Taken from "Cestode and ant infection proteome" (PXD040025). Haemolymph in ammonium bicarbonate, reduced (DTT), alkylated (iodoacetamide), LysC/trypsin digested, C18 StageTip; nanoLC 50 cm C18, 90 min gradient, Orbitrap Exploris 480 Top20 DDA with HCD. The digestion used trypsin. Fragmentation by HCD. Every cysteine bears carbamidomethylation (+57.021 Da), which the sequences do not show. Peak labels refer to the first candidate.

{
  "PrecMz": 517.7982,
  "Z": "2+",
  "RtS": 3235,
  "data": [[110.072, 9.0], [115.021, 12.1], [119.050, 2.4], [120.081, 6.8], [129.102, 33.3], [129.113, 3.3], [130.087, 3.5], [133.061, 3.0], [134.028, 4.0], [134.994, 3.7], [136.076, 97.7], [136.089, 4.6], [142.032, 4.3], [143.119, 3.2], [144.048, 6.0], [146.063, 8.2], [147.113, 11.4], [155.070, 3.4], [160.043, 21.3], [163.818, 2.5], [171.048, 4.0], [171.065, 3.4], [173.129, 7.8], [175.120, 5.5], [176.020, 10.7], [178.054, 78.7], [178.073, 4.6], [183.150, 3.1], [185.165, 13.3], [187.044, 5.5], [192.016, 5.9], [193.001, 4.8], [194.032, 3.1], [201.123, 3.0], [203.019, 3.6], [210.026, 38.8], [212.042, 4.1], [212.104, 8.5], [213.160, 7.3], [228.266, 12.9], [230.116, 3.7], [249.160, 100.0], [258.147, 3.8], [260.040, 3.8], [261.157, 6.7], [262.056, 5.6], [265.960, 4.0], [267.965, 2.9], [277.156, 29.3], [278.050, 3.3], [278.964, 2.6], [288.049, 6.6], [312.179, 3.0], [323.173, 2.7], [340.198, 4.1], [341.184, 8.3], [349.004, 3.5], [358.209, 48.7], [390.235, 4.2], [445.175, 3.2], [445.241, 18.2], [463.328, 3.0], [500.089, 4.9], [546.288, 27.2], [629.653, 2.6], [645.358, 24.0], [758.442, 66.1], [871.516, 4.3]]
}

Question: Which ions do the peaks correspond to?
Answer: {"129.102": "y1-18", "130.087": "y1-17", "136.076": "immonium Y", "147.113": "y1", "173.129": "int VT-28", "185.165": "int LV-28", "201.123": "int VT", "212.104": "int PN", "213.160": "int LV", "249.160": "a2", "261.157": "y2", "277.156": "b2", "340.198": "y3-18", "341.184": "y3-17", "358.209": "y3", "390.235": "b3", "445.241": "y4", "546.288": "y5", "645.358": "y6", "758.442": "y7"}

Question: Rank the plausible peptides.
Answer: YLLVTSPNK
Conf.: 99%